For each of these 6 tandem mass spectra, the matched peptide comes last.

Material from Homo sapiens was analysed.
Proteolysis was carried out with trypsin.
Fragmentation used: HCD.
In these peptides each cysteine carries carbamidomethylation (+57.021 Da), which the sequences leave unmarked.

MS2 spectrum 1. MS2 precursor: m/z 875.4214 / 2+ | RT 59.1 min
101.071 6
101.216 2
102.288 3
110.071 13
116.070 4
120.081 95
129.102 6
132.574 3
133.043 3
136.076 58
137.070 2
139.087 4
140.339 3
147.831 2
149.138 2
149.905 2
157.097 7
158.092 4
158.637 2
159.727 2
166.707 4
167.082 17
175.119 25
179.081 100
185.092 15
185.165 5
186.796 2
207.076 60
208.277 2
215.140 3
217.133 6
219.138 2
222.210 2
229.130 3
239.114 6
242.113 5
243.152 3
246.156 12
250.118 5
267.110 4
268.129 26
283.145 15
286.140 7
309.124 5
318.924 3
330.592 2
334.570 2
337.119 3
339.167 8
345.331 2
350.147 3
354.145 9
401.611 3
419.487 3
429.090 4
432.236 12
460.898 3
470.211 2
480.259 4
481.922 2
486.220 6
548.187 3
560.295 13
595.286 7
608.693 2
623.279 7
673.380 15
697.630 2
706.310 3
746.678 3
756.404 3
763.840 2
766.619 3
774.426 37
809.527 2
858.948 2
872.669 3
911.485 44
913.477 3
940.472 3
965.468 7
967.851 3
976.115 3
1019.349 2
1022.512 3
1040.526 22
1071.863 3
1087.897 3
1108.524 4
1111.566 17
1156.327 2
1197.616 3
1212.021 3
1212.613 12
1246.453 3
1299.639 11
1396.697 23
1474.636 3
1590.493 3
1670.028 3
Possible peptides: {"(+43.01)-YFPSTAEHTLQWAR": "99%"}
Elemental formula: C80H112N22O23
Precursor mass error: +0.7 ppm
Peaks accounted for:
- imm Q, 101.071
- imm H, 110.071
- imm F, 120.081
- imm Y, 136.076
- internal PS-CO, 157.097
- y1-NH3+, 158.092
- internal PS-H2O, 167.082
- y1+, 175.119
- a1+, 179.081
- internal PS, 185.092
- b1+, 207.076
- internal TL, 215.140
- y2-NH3+, 229.130
- internal HT, 239.114
- y2+, 246.156
- internal EH, 267.110
- internal PST-H2O, 268.129
- internal PST, 286.140
- b2+, 354.145
- y3+, 432.236
- internal HTLQ, 480.259
- internal PSTAE, 486.220
- y4+, 560.295
- internal PSTAEH, 623.279
- y5+, 673.380
- y6+, 774.426
- y7+, 911.485
- y8-H2O+, 1022.512
- y8+, 1040.526
- y9+, 1111.566
- y10+, 1212.613
- y11+, 1299.639
- y12+, 1396.697

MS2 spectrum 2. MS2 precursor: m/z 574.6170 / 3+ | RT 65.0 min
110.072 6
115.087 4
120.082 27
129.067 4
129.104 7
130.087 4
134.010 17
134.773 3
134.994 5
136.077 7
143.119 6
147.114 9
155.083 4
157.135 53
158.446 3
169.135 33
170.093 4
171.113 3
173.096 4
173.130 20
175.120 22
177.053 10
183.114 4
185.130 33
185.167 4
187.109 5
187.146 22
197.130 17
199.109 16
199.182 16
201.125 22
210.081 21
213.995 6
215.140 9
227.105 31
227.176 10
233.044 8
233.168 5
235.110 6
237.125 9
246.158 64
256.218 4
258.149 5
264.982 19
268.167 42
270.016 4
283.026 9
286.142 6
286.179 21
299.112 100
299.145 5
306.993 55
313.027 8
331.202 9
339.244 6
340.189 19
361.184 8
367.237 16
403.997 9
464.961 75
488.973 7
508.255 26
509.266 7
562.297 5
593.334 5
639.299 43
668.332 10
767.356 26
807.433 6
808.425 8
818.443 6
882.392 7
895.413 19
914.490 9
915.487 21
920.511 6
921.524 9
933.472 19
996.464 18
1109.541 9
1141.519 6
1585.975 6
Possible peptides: {"(+42.01)-ALSVAELTQQMFDAR": "90%"}
Elemental formula: C74H120N20O25S
Precursor mass error: -9.4 ppm
Peaks accounted for:
- imm F, 120.082
- y1+, 175.120
- y2+, 246.158
- a3+, 286.179
- y3+, 361.184
- y4+, 508.255
- y5+, 639.299
- y6+, 767.356
- y7+, 895.413
- y8+, 996.464
- y9+, 1109.541

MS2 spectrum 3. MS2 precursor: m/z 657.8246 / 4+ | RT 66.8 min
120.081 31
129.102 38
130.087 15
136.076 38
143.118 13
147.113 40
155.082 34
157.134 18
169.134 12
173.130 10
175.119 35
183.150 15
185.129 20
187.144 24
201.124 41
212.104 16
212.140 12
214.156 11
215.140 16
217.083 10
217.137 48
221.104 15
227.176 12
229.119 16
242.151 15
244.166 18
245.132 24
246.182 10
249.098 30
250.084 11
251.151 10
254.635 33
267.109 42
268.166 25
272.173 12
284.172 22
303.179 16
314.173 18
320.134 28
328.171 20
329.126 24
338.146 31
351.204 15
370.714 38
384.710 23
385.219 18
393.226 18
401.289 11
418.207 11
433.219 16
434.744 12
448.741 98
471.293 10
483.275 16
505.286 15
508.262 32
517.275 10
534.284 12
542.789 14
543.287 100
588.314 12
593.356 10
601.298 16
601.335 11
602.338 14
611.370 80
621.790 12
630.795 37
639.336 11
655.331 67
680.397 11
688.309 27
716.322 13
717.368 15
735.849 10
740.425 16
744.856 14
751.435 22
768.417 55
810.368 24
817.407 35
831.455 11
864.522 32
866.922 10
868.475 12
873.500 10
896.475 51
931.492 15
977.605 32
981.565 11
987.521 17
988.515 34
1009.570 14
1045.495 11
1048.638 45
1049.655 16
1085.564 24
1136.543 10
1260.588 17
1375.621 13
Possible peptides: {"HRVDFLQLMIDSQNSKDSETHK": "99%"}
Elemental formula: C111H178N34O38S
Precursor mass error: -2.6 ppm
Peaks accounted for:
- imm F, 120.081
- y1-H2O+, 129.102
- y1-NH3+, 130.087
- y1+, 147.113
- b4++, 254.635
- y2+, 284.172
- b5++, 328.171
- b6++, 384.710
- y3+, 385.219
- b7++, 448.741
- b8++, 505.286
- b4+, 508.262
- y5+, 601.298
- y11-H2O++, 621.790
- y11++, 630.795
- b5+, 655.331
- y12++, 688.309
- y6+, 716.322
- y13-H2O++, 735.849
- a6+, 740.425
- y13++, 744.856
- b6+, 768.417
- y14++, 810.368
- y15++, 866.922
- a7+, 868.475
- b7+, 896.475
- a8+, 981.565
- b8+, 1009.570
- y9+, 1045.495
- y11+, 1260.588
- y12+, 1375.621

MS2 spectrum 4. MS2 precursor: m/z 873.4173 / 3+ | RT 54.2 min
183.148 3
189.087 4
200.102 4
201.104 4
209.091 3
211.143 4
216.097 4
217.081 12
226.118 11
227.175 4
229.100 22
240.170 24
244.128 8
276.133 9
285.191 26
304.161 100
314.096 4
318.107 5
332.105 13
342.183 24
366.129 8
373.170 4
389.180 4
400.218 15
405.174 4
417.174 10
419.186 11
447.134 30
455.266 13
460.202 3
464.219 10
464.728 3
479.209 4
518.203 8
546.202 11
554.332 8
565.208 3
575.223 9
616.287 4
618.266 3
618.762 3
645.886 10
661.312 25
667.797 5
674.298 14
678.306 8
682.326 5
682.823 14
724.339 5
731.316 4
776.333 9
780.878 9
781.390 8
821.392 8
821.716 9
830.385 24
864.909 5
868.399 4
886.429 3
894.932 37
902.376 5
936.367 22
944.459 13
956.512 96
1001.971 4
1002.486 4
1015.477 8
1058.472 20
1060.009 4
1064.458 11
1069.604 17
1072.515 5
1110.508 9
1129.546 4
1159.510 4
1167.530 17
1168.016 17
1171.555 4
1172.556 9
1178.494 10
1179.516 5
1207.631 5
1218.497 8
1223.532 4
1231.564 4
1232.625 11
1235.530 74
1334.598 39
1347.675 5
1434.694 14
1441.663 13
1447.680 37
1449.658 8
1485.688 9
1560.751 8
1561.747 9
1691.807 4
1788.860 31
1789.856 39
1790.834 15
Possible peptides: {"(+43.01)-VKDTEDVPMILVGNKCDLEDER": "99%"}
Elemental formula: C108H180N30O41S2
Precursor mass error: -2.4 ppm
Peaks accounted for:
- internal DT-CO, 189.087
- internal PM-CO, 201.104
- internal DT, 217.081
- internal IL, 227.175
- internal PM, 229.100
- b4++, 244.128
- y2+, 304.161
- internal PMI, 342.183
- y3+, 419.186
- internal PMIL, 455.266
- b8++, 464.219
- internal NKCD, 518.203
- internal PMILV, 554.332
- b5+, 616.287
- y10++, 618.266
- y5+, 661.312
- y11++, 667.797
- y12++, 724.339
- b6+, 731.316
- y6+, 776.333
- y13++, 780.878
- b7+, 830.385
- y15-NH3++, 886.429
- y15++, 894.932
- y7+, 936.367
- y16++, 944.459
- y17++, 1001.971
- b9+, 1058.472
- y8+, 1064.458
- b10+, 1171.555
- y9+, 1178.494
- y10-NH3+, 1218.497
- y10+, 1235.530
- y11+, 1334.598
- y12+, 1447.680
- y13+, 1560.751
- y13+ 13C, 1561.747
- y14+, 1691.807
- y15+, 1788.860
- y15+ 13C, 1789.856

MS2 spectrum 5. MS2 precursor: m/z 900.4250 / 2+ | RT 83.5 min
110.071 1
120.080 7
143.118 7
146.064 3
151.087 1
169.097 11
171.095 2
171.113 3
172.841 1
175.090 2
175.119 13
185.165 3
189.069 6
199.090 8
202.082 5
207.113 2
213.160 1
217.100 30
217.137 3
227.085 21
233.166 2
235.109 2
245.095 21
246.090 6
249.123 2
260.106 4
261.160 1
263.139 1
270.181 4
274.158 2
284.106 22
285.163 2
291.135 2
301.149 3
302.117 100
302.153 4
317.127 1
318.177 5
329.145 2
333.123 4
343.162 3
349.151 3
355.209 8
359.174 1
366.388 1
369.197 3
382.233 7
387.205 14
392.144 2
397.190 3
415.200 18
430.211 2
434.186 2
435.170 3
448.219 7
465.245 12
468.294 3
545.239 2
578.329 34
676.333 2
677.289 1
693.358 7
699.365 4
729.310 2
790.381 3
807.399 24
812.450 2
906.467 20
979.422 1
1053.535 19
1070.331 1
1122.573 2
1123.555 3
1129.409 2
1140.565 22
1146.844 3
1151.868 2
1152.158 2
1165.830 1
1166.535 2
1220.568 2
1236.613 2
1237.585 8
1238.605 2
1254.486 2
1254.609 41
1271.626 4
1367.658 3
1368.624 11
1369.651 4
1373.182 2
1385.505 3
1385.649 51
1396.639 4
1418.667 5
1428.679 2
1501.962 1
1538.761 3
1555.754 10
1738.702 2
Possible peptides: {"(+42.01)-AMGIMNSFLNDIFER": "99%"}
Elemental formula: C79H122N20O24S2
Precursor mass error: -1.5 ppm
Peaks accounted for:
- imm F, 120.080
- internal GI-CO, 143.118
- internal GI, 171.113
- y1+, 175.119
- internal MG, 189.069
- internal NS, 202.082
- internal SF-CO, 207.113
- a2+, 217.100
- b2-H2O+, 227.085
- internal FL-CO, 233.166
- internal SF, 235.109
- b2+, 245.095
- internal MN, 246.090
- internal FL, 261.160
- b3-H2O+, 284.106
- b3+, 302.117
- internal MGI, 302.153
- internal MNS, 333.123
- internal LND, 343.162
- internal NSF, 349.151
- internal IMN, 359.174
- a4+, 387.205
- b4-H2O+, 397.190
- b4+, 415.200
- b7-H2O+, 729.310
- y7+, 906.467
- y8+, 1053.535
- y9+, 1140.565
- y10-NH3+, 1237.585
- y10+, 1254.609
- y11-NH3+, 1368.624
- y11+, 1385.649
- y13+, 1555.754

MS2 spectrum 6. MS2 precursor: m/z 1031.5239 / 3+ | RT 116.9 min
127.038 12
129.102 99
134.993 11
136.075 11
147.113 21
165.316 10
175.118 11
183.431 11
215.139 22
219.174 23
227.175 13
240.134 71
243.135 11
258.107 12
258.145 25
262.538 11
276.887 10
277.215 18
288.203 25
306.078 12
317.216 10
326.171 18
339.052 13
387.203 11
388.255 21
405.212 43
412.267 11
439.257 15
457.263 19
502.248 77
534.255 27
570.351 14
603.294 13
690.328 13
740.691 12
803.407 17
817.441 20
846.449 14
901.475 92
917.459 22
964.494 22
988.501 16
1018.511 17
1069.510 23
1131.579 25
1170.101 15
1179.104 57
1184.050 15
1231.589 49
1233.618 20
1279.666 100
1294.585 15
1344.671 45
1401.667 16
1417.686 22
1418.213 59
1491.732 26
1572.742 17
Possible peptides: {"EKFEPTVFRDTLVQGLNEAGDDLEAVAK via the M+1 peak": "85%"}
Elemental formula: C136H215N35O47
Peaks accounted for:
- y1-H2O+, 129.102
- y1+, 147.113
- b2-H2O+, 240.134
- internal EAG, 258.107
- b2+, 258.145
- y3+, 317.216
- b3-H2O+, 387.203
- y4+, 388.255
- b3+, 405.212
- b4+, 534.255
- y9+, 917.459
- y10+, 988.501
- y12+, 1231.589
- y24++, 1279.666
- y13+, 1344.671
- y14+, 1401.667
- y26++, 1417.686